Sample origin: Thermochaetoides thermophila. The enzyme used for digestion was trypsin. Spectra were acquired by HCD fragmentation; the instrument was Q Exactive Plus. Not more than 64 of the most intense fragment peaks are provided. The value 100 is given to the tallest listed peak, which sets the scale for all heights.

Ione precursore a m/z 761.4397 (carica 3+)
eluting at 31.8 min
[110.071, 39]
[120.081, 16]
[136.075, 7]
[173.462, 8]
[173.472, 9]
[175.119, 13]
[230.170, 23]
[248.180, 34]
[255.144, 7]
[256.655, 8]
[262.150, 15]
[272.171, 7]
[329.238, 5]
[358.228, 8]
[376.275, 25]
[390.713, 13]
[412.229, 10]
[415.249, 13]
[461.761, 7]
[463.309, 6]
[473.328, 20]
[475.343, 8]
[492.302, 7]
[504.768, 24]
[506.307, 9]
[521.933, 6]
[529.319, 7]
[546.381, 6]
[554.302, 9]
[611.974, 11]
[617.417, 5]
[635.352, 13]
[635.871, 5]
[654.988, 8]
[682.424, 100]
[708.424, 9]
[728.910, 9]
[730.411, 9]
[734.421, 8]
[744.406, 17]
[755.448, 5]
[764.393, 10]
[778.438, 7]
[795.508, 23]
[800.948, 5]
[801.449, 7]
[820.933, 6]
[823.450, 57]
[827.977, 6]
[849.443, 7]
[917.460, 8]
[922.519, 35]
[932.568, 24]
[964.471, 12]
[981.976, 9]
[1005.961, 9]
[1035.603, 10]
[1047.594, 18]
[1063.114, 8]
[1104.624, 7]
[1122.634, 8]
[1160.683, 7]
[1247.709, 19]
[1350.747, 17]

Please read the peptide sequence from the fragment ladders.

The precursor ion at m/z 761.4397 carries charge 3+, so its neutral mass is 2281.297 Da.

y series read C-terminus first; origin at water plus a proton (19.018):
y1 175.119: +156.101 = R
y2 272.171: +97.052 = P
y ion 682.424: +410.253 = an unread stretch
y ion 795.508: +113.084 = L/I
y ion 932.568: +137.060 = H
y ion 1047.594: +115.026 = D
y ion 1160.683: +113.089 = L/I
y ion 1247.709: +87.026 = S
Last y -> MH+ (whole peptide): 1034.60 = an unread stretch

b series, reading in from the N-terminus, initial value a proton (1.007):
b1 358.228: +357.221 = Q with the terminal +229.16
b2 415.249: +57.021 = G
b ion 708.424: +293.175 = a mass that would fit H + R
b ion 823.450: +115.026 = D
b ion 922.519: +99.069 = V
b ion 1035.603: +113.084 = L/I
b ion 1122.634: +87.031 = S
b ion 1350.747: +228.113 = a mass that would fit D + L/I, or E + V, or M + P

Sequence with mass gaps: [+229.1629]-QG(293.175 Da)DVLSLDHL(410.253 Da)PR. L = Leu or Ile.

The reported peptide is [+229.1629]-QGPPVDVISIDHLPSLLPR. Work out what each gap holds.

293.175 = PPV (calculated 293.174)
410.253 = PSLL (calculated 410.253)
Calculated mass 2281.300 Da; observed 2281.297 Da.

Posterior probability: 99%
Marked peaks: 110.071 is Imm-H, 175.119 is y1, 230.170 is whole tag, 255.144 is y2-NH3, 272.171 is y2, 358.228 is b1, 415.249 is b2, 682.424 is y6, 708.424 is b5, 744.406 is b12(2+), 795.508 is y7, 800.948 is b13(2+), 801.449 is b13(2+) 13C, 823.450 is b6, 922.519 is b7, 932.568 is y8, 1035.603 is b8, 1047.594 is y9, 1104.624 is b9-H2O, 1122.634 is b9, 1160.683 is y10, 1247.709 is y11, 1350.747 is b11